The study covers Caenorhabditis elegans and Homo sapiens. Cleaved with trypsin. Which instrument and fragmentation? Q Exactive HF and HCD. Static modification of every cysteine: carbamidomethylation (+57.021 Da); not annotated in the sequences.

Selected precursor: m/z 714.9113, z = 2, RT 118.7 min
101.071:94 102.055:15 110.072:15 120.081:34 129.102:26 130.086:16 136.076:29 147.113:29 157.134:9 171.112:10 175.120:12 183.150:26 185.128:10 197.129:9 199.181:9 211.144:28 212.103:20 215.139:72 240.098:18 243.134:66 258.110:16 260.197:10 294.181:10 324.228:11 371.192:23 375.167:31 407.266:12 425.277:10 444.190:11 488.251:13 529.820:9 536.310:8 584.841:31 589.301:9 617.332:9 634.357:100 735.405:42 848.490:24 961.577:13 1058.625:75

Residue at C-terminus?
K, lysine.

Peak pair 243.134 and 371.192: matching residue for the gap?
With a residue mass of 128.059, glutamine (Q) matches the gap of 128.058.

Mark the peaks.
634.357 = y5; 101.071 = imm Q; 1058.625 = y9; 215.139 = a2; 243.134 = b2; 735.405 = y6; 375.167 = internal PNY; 584.841 = y10-H2O²⁺; 147.113 = y1; 136.076 = imm Y; 211.144 = internal PL; 129.102 = y1-H2O; 183.150 = internal PL-CO; 848.490 = y7; 371.192 = b3; 212.103 = internal PN; 240.098 = internal EQ-H2O; 130.086 = y1-NH3; 258.110 = internal EQ; 102.055 = imm E; 961.577 = y8; 488.251 = internal PNYL; 324.228 = internal PLL; 260.197 = y2; 425.277 = internal PLLT; 529.820 = y9²⁺; 617.332 = y5-NH3

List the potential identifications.
LEQPLLTPNYLK
Estimated confidence: high

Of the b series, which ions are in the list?
b2 and b3.

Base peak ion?
It is y5 at m/z 634.357: the last 5 residues (PNYLK), charge 1+.